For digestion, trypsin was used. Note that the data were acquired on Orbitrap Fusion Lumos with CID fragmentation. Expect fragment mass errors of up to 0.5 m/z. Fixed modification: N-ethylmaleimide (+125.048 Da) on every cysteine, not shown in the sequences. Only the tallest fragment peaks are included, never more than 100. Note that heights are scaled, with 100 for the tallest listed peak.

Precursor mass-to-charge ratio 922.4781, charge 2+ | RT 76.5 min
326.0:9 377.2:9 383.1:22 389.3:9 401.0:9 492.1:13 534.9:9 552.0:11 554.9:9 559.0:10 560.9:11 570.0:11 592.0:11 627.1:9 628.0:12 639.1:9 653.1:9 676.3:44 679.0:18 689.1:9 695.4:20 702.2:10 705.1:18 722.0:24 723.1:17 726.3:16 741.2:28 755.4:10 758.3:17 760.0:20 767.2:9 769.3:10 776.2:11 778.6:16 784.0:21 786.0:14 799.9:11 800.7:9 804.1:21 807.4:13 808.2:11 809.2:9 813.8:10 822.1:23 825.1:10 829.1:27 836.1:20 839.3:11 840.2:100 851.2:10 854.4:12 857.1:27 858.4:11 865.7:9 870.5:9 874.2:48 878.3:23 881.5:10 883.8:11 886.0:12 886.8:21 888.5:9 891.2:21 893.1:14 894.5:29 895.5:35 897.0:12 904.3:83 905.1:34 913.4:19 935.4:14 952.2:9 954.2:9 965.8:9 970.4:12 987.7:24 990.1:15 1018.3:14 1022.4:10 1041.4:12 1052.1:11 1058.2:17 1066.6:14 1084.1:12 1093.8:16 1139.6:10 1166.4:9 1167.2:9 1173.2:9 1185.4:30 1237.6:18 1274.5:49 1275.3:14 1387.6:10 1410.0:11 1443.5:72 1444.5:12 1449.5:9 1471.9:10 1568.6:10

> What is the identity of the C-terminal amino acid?
Residue: arginine (R).

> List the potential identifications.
{"LNQTITDAINGAADGITR": "confident, 99%"}

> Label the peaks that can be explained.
[(570.0, "b5"), (653.1, "b6-H2O"), (758.3, "a7"), (769.3, "b7-NH3"), (839.3, "b8-H2O"), (840.2, "b8-NH3"), (874.2, "y9"), (913.4, "precursor-H2O 2+"), (970.4, "b9"), (1058.2, "y11"), (1173.2, "y12"), (1274.5, "y13"), (1275.3, "y13 13C"), (1387.6, "y14"), (1568.6, "b16")]

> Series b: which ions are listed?
b5, b9 and b16.

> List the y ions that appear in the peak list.
y9, y11, y12, y13 and y14.

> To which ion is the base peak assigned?
You are looking at b8-NH3 at m/z 840.2, which corresponds to the first 8 residues (LNQTITDA), charge 1+ after loss of ammonia.

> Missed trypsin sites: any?
Missed cleavages: none.